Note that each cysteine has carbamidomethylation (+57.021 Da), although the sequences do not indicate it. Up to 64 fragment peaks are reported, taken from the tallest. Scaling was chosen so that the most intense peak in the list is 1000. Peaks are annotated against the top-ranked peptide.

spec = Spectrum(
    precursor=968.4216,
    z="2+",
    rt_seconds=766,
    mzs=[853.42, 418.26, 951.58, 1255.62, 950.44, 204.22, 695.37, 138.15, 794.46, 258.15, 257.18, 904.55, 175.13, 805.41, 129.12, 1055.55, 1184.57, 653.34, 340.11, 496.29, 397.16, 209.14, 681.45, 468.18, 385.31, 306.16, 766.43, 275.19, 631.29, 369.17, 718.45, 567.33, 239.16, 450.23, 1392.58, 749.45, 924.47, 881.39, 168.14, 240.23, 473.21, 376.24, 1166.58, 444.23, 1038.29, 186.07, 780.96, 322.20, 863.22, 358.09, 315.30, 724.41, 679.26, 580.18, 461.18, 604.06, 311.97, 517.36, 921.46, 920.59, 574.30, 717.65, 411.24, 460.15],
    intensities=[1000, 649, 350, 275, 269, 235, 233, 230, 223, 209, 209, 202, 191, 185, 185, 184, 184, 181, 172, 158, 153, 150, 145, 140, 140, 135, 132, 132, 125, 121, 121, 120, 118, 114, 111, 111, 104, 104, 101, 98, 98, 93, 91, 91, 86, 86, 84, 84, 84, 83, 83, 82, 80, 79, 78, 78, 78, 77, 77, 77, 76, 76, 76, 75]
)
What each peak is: 275.19 (y_2) | 460.15 (y_4) | 517.36 (y_5) | 574.30 (y_6) | 631.29 (y_7) | 718.45 (y_8) | 805.41 (y_9) | 1055.55 (y_11) | 1184.57 (y_12) | 1255.62 (y_13) | 1392.58 (y_14) | 780.96 (y_16^2) | 376.24 (b_5) | 473.21 (b_6) | 681.45 (b_8) | 881.39 (b_10) | 129.12 (y_1-H2O) | 257.18 (y_2-H2O) | 258.15 (y_2-NH3) | 385.31 (y_3-H2O) | 1166.58 (y_12-H2O) | 358.09 (b_5-H2O) | 204.22 (a_3) | 653.34 (a_8) | 724.41 (a_9) | 950.44 (b_11-H2O or y_10-H2O)
Matches:
* GSSGSPAHAESYSSGGGGQQK, confident
Modified residues: none
Chemical formula: C77H118N26O33
Backbone bonds with an ion: 13 of 20
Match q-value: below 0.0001
Protein: Fos-related antigen 2 (FOSL2, P15408)
Protein positions: 15-35
Taxon: Homo sapiens
Residues the ladder does not order: G1-S5, S11-Y12, G18-Q19, Q20-K21

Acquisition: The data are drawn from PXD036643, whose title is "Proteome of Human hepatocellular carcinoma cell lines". The sample analysed here came from Homo sapiens. Conditions of this sample: run type: fraction series; strain: HCCLM3; material: cultured cells; health: hepatocellular carcinoma; medium: DMEM with 10% fetal bovine serum; extract: whole-cell lysate tryptic peptides, high-pH reversed-phase fractionated; fraction: 1. The digesting enzyme was trypsin. Note that the data were acquired on Q Exactive HF with HCD fragmentation. MS2 resolution: low (0.5 m/z tolerance).